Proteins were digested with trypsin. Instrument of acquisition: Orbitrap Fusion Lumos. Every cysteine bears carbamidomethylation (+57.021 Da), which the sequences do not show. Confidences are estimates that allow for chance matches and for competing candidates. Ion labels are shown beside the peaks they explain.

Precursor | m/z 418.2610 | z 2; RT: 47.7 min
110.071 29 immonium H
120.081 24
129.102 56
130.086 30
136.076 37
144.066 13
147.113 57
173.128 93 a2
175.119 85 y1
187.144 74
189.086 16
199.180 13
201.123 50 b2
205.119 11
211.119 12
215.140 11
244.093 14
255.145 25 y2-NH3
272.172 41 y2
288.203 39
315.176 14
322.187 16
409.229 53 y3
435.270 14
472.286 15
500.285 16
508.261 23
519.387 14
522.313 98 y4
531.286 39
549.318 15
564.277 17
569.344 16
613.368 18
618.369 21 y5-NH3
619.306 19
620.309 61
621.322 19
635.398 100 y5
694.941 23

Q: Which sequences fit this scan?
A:
1) SLLIHPR (secure)

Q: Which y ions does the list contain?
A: y1, y2, y3, y4 and y5.